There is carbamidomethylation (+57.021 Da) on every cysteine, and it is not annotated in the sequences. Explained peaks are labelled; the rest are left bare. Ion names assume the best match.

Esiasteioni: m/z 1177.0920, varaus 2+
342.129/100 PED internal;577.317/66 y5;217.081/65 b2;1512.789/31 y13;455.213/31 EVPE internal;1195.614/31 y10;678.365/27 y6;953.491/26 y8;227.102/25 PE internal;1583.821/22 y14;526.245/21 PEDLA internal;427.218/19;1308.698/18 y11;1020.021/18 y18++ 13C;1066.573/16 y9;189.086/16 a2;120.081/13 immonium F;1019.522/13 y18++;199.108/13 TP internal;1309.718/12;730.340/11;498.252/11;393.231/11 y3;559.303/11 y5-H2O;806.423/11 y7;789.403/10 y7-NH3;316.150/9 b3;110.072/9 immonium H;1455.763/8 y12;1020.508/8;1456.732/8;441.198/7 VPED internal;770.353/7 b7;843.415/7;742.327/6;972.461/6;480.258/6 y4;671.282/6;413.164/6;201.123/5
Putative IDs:
1. SEVPEDLAGFIELFQTPSHTK(+8) - 0.99
PTMs: a heavy SILAC label on K21 | Elemental formula: C100[13C]6H161N23[15N]2O35 | Error: -1.5 ppm | Intensity explained: 86% | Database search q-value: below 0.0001 | Protein: Proliferation marker protein Ki-67 (MKI67, P46013) | Residues: 1704-1724 | Species: Homo sapiens | Order not shown by the fragments: S1-E2, P4-L7, H19-K21

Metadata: Taxon: Homo sapiens. Sample details: strain: HEK293T; material: nuclear extract pull-down; extract: mononucleosome pull-down, in-gel digest; bait: H2AK119ub1 mononucleosome and unmodified H2A mononucleosome mixed. The peptides result from digestion with trypsin. The mass spectrometer used was Q Exactive, with HCD as the fragmentation method.